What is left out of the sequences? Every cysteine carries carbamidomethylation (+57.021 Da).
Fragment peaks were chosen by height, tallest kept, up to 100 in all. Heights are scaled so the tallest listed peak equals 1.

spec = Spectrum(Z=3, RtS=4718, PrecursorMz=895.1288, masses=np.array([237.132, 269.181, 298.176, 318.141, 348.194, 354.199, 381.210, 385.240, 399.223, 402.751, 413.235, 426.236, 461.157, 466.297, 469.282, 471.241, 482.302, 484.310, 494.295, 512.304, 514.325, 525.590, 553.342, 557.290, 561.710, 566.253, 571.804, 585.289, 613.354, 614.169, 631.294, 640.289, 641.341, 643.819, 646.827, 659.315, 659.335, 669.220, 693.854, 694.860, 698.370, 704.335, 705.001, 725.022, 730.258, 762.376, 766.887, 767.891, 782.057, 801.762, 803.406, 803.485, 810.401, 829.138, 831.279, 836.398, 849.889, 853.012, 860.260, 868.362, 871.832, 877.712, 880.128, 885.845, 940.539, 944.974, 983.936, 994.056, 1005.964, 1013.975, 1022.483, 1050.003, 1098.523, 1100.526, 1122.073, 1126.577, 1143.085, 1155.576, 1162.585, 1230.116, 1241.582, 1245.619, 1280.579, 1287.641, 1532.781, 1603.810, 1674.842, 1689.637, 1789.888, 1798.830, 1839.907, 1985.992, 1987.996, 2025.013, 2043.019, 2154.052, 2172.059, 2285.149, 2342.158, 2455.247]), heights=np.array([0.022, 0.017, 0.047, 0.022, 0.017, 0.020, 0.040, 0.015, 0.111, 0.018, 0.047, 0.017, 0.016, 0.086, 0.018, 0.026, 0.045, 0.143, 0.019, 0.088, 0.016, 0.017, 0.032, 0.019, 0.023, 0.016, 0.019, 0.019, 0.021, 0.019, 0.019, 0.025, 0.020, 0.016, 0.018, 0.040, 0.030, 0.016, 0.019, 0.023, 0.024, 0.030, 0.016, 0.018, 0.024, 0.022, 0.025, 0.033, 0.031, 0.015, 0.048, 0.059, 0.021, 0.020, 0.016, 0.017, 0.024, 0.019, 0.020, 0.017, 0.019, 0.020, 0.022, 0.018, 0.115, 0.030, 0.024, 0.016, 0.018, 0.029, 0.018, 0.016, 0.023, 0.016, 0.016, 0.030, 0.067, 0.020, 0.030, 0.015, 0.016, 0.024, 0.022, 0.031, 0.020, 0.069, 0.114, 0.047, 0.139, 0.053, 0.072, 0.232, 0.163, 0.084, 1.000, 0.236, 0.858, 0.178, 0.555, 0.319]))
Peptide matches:
1. EVLGIEGPVDAAFVCADHHIAHVVK, probability 0.99
Modifications: only the fixed ones
Chemical formula: C120H187N33O35S
Theoretical neutral mass: 2682.3588 Da
Precursor error: +2.1 ppm
Backbone bonds with an ion: 16 of 24
Precursor neutral mass: 2682.365 Da
Order not shown by the fragments: E1-V2, F13-V14, C15-D17, H19-I20, H22-K25
Identified fragments: 2043.019 y19, 2172.059 y20, 2342.158 y22, 2455.247 y23, 2154.052 y20-H2O, 1985.992 y18, 2285.149 y21, 484.310 a5, 1789.888 y16, 940.539 y8, 1674.842 y15, 399.223 b4, 512.304 b5, 2025.013 y19-H2O, 1603.810 y14, 1143.085 y21^2, 803.485 y7, 413.235 internal LGIE, 482.302 y4, 381.210 b4-H2O, 553.342 y5, 1162.585 y22-H2O^2, 944.974 y17^2, 766.887 y13^2, 698.370 b7, 237.132 internal HV, 613.354 a6, 641.341 b6, 1532.781 y13, 494.295 b5-H2O, 643.819 y11^2

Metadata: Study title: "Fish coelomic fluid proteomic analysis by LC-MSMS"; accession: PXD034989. Proteolysis was carried out with trypsin. Instrument used: timsTOF Pro.